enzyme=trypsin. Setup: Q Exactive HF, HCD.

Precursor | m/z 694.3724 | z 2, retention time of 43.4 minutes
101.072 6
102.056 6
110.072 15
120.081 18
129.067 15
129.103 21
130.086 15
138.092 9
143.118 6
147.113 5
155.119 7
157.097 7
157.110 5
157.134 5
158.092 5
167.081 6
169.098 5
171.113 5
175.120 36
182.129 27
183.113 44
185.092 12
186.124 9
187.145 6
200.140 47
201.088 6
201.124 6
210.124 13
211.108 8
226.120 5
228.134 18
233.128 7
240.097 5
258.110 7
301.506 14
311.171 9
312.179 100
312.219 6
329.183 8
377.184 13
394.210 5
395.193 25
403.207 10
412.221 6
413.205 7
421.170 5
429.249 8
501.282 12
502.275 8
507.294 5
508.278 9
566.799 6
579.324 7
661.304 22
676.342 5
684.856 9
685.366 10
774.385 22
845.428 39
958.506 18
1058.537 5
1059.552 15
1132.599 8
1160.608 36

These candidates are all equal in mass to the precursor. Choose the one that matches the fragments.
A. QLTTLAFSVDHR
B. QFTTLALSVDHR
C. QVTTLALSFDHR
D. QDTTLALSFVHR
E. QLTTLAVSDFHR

Answer: C, QVTTLALSFDHR. b and y ions matched: 2 for A, 3 for B, 10 for C, 2 for D and 3 for E.

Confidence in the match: very high
Fragment matches:
y2: 312.179
a2: 200.140
int. VT-H2O: 183.113
y7: 845.428
y1: 175.120
y10: 1160.608
y6: 774.385
y5: 661.304
y8: 958.506
imm F: 120.081
b2: 228.134
imm H: 110.072
y9: 1059.552
b2-H2O: 210.124
precursor-H2O²⁺: 685.366
b3-H2O: 311.171
b3: 329.183
b2-NH3: 211.108
b4-NH3: 413.205
a1: 101.072
int. VT: 201.124
b4-H2O: 412.221
y1-NH3: 158.092
b10-H2O: 1058.537
y1-H2O: 157.110